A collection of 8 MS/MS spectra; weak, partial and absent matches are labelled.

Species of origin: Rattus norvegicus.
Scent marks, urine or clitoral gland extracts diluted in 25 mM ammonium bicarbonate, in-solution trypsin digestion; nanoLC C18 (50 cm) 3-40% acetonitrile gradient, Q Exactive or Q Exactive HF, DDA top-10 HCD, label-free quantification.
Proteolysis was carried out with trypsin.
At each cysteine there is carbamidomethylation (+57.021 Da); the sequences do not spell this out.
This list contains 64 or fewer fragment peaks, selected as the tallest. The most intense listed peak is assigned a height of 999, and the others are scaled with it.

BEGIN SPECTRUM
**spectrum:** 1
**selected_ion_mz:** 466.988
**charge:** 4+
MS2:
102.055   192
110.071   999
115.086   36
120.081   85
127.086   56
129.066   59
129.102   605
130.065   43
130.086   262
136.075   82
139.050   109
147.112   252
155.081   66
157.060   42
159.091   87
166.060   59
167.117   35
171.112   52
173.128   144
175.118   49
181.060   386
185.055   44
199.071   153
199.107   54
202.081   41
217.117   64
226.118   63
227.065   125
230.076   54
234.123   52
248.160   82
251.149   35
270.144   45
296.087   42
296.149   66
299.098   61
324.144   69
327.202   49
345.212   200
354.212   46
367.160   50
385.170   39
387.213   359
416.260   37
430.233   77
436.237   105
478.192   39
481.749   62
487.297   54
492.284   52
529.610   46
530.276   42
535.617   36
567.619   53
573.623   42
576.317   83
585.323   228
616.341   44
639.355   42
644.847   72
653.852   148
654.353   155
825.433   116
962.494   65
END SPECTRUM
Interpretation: EDNSIHWERPQKPTK (90%)
Share of listed intensity explained: 59%
Order not shown by the fragments: E1-I5, E8-K12
Matched peaks:
imm H 110.071
y1-H2O 129.102
y1-NH3 130.086
y1 147.112
y9++ 585.323
y3 345.212
a1 102.055
y10++ isotope 654.353
y10++ 653.852
b2-H2O 227.065
y10+++ 436.237
imm W 159.091
y9-H2O++ 576.317
y2 248.160
y10-H2O++ 644.847
internal HW 324.144
internal HW-CO 296.149
internal PQ 226.118
internal PT 199.107
internal DN 230.076
y8++ 492.284
internal PT-CO 171.112
y3-H2O 327.202
internal PQK 354.212
internal NS 202.081
internal IH 251.149

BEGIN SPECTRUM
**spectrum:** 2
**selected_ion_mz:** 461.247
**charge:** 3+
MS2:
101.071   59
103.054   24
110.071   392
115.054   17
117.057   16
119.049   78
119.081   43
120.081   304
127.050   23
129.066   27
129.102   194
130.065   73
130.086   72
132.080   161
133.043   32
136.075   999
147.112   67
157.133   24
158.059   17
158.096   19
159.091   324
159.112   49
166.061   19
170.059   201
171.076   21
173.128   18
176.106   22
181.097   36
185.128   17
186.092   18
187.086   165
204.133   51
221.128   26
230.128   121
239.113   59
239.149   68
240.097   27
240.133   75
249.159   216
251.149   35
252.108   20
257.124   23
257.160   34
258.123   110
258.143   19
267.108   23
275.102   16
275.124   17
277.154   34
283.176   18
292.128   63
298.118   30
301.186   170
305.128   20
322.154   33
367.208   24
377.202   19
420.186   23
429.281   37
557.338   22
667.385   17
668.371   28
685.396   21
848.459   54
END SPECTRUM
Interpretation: YIAWYQQKPGK (50%); else YLAWYQQKPGK (50%)
Leucine and isoleucine cannot be told apart here.
Matched peaks (top candidate):
imm Y 136.075
imm W 159.091
a2 249.159
y1-H2O 129.102
y3 301.186
internal AW-CO 230.128
internal AW 258.123
y1-NH3 130.086
y1 147.112
internal YQ 292.128
imm Q 101.071
y7 848.459
y2 204.133
y4 429.281
b2 277.154
internal QK 257.160
y6-NH3 668.371
internal IA-CO 157.133
internal QQ 257.124
internal YQQ 420.186
y5 557.338
y6 685.396
y3-H2O 283.176
internal IA 185.128

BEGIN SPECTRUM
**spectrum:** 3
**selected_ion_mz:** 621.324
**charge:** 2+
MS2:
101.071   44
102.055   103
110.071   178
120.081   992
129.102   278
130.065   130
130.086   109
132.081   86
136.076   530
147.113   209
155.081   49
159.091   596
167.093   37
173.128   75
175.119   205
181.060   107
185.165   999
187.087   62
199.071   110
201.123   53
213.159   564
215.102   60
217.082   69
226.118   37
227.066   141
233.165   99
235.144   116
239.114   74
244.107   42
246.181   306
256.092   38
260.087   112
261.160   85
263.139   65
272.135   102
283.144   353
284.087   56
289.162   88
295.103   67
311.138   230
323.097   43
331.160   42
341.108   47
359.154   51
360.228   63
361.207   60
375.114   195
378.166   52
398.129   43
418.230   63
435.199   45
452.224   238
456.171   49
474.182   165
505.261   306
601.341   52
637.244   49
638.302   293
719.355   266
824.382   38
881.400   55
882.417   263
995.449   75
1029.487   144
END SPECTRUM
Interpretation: VLFYVDSGDVK (99%)
Share of listed intensity explained: 63%
Protein: Complement component C7 (C7, A0ABK0M8W6)
Residues: 294-304
Species: Rattus norvegicus
Order not shown by the fragments: V1-L2, V5-D6
Matched peaks:
a2 185.165
imm F 120.081
b2 213.159
imm Y 136.076
internal FY-CO 283.144
y2 246.181
y5 505.261
y1-H2O 129.102
y7 719.355
y8 882.417
internal FY 311.138
y1 147.113
internal DSGD 375.114
y9 1029.487
internal YV-CO 235.144
internal DSG 260.087
y1-NH3 130.086
internal LF-CO 233.165
internal LF 261.160
internal YV 263.139
y4 418.230
b3 360.228
y3 361.207
internal VD 215.102
internal YVD 378.166
internal VDSG 359.154

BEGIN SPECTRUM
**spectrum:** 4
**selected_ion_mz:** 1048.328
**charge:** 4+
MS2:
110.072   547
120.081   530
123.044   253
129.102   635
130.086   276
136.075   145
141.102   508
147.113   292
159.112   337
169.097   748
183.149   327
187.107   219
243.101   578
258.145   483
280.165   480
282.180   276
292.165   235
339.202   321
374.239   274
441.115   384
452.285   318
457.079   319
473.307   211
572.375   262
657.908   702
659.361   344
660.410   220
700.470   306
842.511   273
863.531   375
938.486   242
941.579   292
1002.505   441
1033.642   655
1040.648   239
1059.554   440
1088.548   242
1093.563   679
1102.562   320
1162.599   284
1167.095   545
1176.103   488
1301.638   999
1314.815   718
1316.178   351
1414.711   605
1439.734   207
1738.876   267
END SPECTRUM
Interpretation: NRIFQWQNVDLPGGLHQLSFPLSVEPALGIYKVVVQK (90%)
Share of listed intensity explained: 76%
Order not shown by the fragments: N1-Q5, W6-D10, P12-L15, L18-S19, P21-E25, P26-L28, G29-I30, V35-Q36
Matched peaks:
b10 1301.638
internal PA 169.097
y12 1314.815
y12++ 657.908
b19-H2O++ 1093.563
y9 1033.642
y1-H2O 129.102
b11 1414.711
imm H 110.072
b20-H2O++ 1167.095
imm F 120.081
internal PA-CO 141.102
b20++ 1176.103
y2-NH3 258.145
b17++ 1002.505
y7 863.531
b23-NH3++ 1316.178
b5 659.361
internal SV-CO 159.112
internal PALG 339.202
b19++ 1102.562
internal PALGI 452.285
y6 700.470
y1 147.113
internal PAL 282.180
y1-NH3 130.086
y3 374.239
b15 1738.876
y5 572.375
b16++ 938.486
internal YK 292.165
internal SV 187.107
y4 473.307
imm Y 136.075

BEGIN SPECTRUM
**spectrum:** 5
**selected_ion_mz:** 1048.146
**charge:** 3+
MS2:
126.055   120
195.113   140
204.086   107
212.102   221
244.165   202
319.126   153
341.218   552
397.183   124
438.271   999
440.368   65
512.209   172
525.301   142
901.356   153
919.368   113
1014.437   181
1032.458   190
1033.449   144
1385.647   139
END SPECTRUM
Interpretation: VQCHSGYSLPNGQDTILCTENGWSPPPK (90%)
Share of listed intensity explained: 85%
Protein: Complement factor H (Cfh, Q91YB6)
Residues: 414-441
Species: Rattus norvegicus
Order not shown by the fragments: V1-S8, P10-I16, L17-W23, P27-K28
Matched peaks:
y4 438.271
y3 341.218
internal PN 212.102
y2 244.165
b9 1032.458
b9-H2O 1014.437
internal PNGQD 512.209
b8-H2O 901.356
y5 525.301
internal PP 195.113
y12 1385.647
internal PNGQ 397.183
b8 919.368

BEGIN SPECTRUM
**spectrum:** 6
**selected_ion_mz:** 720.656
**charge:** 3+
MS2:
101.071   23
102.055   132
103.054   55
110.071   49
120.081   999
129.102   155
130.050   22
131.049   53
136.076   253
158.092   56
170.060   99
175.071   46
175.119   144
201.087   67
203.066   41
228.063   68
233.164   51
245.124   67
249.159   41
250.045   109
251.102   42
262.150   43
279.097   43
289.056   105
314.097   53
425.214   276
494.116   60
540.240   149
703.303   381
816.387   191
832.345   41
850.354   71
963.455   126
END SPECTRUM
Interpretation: DSEQDKFFAEFLYDYSR (99%)
Share of listed intensity explained: 70%
Protein: Afamin (Afm, P36953)
Residues: 344-360
Species: Rattus norvegicus
Order not shown by the fragments: D1-S2, E3-F7, F8-E10, L12-Y13
Matched peaks:
imm F 120.081
y3 425.214
imm Y 136.076
y6 816.387
y4 540.240
y1 175.119
imm E 102.055
y7 963.455
b7 850.354
internal AE 201.087
y2-NH3 245.124
y1-NH3 158.092
b3-H2O 314.097
a2 175.071
y2 262.150
internal YD 279.097
internal YS 251.102
b7-H2O 832.345
b2 203.066
imm Q 101.071

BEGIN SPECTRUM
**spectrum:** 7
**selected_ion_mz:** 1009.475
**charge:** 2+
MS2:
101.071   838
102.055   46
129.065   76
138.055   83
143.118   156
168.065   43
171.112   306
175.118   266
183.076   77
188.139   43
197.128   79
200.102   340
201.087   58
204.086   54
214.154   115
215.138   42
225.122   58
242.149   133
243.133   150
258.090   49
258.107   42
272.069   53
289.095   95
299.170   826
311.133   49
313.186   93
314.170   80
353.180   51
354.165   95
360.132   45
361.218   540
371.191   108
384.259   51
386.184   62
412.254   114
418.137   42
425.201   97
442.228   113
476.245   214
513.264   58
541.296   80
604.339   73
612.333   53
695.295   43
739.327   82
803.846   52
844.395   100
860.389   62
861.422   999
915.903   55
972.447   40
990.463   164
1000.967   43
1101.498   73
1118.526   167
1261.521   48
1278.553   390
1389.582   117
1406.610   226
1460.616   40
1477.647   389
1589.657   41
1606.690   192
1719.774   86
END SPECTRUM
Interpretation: VAQLEAQCQEPCKDSVR (99%)
Share of listed intensity explained: 92%
Protein: Fibrinogen gamma chain (Fgg, P02680)
Residues: 154-170
Species: Rattus norvegicus
Order not shown by the fragments: V1-A2, P11-C12, S15-V16
Matched peaks:
y7 861.422
imm Q 101.071
b3 299.170
y3 361.218
y10 1278.553
y12 1477.647
internal AQ 200.102
b2 171.112
y1 175.118
y11 1406.610
y4 476.245
y13 1606.690
y9 1118.526
y8 990.463
a2 143.118
internal LE 243.133
internal QL 242.149
y11-NH3 1389.582
internal QL-CO 214.154
b4 412.254
internal AQLE 442.228
internal QLE 371.191
y7-NH3 844.395
internal QC 289.095
internal AQL 313.186
y14 1719.774
y12++ 739.327
internal LEA 314.170
b5 541.296
internal EA-H2O 183.076
y5 604.339
y9-NH3 1101.498
y14++ 860.389
internal PCK 386.184
internal EA 201.087
internal LE-H2O 225.122
y15-NH3++ 915.903
b6 612.333
y13++ 803.846
internal QLE-H2O 353.180
a4 384.259
internal PC 258.090
y10-NH3 1261.521
imm E 102.055
internal AQC 360.132
precursor-NH3++ 1000.967
y11-NH3++ 695.295
internal LE-CO 215.138
internal CQE 418.137
internal QE 258.107
y13-NH3 1589.657
y12-NH3 1460.616
y8-H2O 972.447

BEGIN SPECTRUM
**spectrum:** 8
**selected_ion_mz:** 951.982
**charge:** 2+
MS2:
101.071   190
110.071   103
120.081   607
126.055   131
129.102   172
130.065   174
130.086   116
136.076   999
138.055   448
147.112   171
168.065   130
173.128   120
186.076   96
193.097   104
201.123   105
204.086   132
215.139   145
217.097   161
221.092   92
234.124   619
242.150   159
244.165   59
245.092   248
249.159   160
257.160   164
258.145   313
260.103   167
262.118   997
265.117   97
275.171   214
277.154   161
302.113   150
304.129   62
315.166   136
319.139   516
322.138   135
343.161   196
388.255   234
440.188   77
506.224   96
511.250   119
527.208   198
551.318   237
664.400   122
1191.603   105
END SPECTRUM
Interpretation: NFGYTLQSVNDLYIQK (90%)
Share of listed intensity explained: 77%
Protein: Heparin cofactor 2 (Serpind1, Q64268)
Residues: 193-208
Species: Rattus norvegicus
Order not shown by the fragments: N1-F2, Y4-D11
Matched peaks:
imm Y 136.076
b2 262.118
a2 234.124
imm F 120.081
b3 319.139
y2-NH3 258.145
b2-NH3 245.092
y4 551.318
y3 388.255
y2 275.171
internal NDL 343.161
imm Q 101.071
y1-H2O 129.102
y1 147.112
y2-H2O 257.160
internal LY 277.154
internal LY-CO 249.159
internal LQ 242.150
b3-NH3 302.113
internal TL 215.139
internal QSV 315.166
internal GYT 322.138
y5 664.400
y1-NH3 130.086
internal GY-CO 193.097
internal YT 265.117
internal NDLY 506.224
internal GY 221.092
internal GYT-H2O 304.129